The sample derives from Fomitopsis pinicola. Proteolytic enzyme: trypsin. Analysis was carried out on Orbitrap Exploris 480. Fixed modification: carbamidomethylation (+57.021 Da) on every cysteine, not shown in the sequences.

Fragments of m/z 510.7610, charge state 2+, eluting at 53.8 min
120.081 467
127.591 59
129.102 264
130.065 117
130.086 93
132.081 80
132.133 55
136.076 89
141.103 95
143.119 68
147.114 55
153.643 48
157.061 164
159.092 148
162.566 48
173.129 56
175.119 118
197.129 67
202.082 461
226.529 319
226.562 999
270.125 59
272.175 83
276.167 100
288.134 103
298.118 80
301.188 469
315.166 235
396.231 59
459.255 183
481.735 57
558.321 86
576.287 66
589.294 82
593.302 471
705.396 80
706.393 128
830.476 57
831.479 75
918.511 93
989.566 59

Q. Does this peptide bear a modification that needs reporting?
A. The answer is no.

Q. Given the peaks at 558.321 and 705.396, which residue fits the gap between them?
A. The difference is 147.075, which corresponds to phenylalanine (F), residue mass 147.068.

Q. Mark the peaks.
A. 147.11 y1, 301.19 y3, 459.26 y5, 558.32 y6, 705.40 y7, 129.10 y1-18, 130.09 y1-17, 298.12 b2-18, 288.13 a2, 120.08 imm(F), 159.09 imm(W)

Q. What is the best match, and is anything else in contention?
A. EWFVSAPGK (prob. 99%)

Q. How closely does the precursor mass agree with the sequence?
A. The computed m/z is 510.7611; the error is therefore -0.2 ppm.

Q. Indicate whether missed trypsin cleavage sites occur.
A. Zero missed sites.

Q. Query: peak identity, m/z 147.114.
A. m/z 147.114 represents y1, namely the last residue (K), charge 1+.